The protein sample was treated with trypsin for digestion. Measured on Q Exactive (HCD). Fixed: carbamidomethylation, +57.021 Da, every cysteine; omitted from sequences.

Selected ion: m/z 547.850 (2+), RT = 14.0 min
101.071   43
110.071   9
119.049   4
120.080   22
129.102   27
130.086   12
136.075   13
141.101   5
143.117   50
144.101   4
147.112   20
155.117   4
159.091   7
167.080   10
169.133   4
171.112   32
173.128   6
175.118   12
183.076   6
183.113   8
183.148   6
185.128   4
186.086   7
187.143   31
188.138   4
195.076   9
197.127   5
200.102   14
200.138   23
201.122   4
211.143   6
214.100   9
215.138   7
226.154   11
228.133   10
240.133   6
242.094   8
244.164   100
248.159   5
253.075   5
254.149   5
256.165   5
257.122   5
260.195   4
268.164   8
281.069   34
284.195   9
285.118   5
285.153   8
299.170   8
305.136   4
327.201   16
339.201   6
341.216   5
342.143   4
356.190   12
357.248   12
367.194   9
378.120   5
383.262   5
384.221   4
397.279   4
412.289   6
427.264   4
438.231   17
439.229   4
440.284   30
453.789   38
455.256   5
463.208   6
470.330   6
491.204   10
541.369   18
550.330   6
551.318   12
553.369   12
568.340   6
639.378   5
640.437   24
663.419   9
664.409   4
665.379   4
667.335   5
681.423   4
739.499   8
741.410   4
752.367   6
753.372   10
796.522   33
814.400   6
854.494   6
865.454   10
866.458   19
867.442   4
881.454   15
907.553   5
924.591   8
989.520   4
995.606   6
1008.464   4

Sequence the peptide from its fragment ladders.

The 2+ precursor at m/z 547.850 corresponds to a neutral mass of 1093.685 Da.

Series: y; read from: C-terminus; start: water plus a proton (19.018):
y1 147.112: +128.094 = K
y2 244.164: +97.052 = P
y3 357.248: +113.084 = L/I
y4 470.330: +113.082 = L/I
y5 541.369: +71.039 = A
y6 640.437: +99.068 = V
y7 739.499: +99.062 = V
y8 796.522: +57.023 = G
y9 924.591: +128.069 = Q
From the last y ion to the intact peptide (MH+): 170.10 = a gap (could be A + V, or G + L/I, in either order)

b series, read from the N-terminus, starting from a proton (1.007):
b2 171.112: +170.105 = a gap (could be A + V, or G + L/I, in either order)
b3 299.170: +128.058 = Q
b4 356.190: +57.020 = G
b5 455.256: +99.066 = V

Combined: <gap 170.105>QGVVALLPK. These steps give only the mass of each gap. Any L could be I.

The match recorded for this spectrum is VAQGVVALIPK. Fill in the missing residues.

170.105: VA, 170.106 by calculation
The whole peptide comes to 1093.686 Da, against 1093.685 measured.

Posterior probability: 99%
Marked peaks: 101.071 imm Q, 129.102 y(1)-H2O, 130.086 y(1)-NH3, 143.117 a(2), 147.112 y(1), 171.112 b(2), 226.154 y(2)-H2O, 244.164 y(2), 256.165 internal-GVV, 257.122 internal-AQG, 284.195 internal-VAL, 285.153 internal-QGV, 299.170 b(3), 327.201 internal-GVVA, 356.190 b(4), 357.248 y(3), 383.262 internal-VVAL, 384.221 internal-QGVV, 397.279 internal-VALI, 427.264 a(5), 438.231 b(5)-NH3, 455.256 b(5), 470.330 y(4), 541.369 y(5), 640.437 y(6), 739.499 y(7), 796.522 y(8), 907.553 y(9)-NH3, 924.591 y(9), 995.606 y(10)